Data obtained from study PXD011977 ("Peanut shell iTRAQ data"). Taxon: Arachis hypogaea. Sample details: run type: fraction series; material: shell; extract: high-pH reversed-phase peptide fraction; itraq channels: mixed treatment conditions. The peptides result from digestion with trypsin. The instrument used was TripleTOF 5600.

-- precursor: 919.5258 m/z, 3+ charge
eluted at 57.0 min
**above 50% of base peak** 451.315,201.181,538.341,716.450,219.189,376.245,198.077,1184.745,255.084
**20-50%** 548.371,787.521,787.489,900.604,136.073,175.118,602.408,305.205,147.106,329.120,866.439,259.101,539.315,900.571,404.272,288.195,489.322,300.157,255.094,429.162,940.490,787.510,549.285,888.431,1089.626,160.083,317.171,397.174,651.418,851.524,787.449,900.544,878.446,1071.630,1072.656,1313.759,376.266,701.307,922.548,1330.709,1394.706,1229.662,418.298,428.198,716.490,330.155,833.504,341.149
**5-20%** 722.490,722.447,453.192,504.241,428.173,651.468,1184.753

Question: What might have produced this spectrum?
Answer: (+304.21)-ALLNAIGNLELTGSYAEALSK(+304.21)
Certainty: high

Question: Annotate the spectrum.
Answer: y1 (451.315); y2 (538.341); y3 (651.418); y5 (851.524); y6 (922.548); y9 (1229.662); y10 (1330.709); b1 (376.245); b2 (489.322); b3 (602.408); b4 (716.450); b5 (787.489); b6 (900.571); b8 (1071.630); b9 (1184.745); b10 (1313.759); y5-H2O (833.504); imm. Y (136.073)

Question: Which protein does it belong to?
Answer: Alpha-1,4 glucan phosphorylase (Ahy_A10g047551, A0A445B2U3), residues 173 to 193 (other genes whose proteins hold it: 1).

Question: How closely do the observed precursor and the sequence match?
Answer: Theoretical m/z 919.5266; mass error -0.9 ppm.

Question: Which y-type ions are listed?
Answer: y1, y2, y3, y5, y6, y9 and y10.

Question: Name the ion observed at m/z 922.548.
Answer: m/z 922.548, ion y6, the last 6 residues (AEALSK), charge 1+.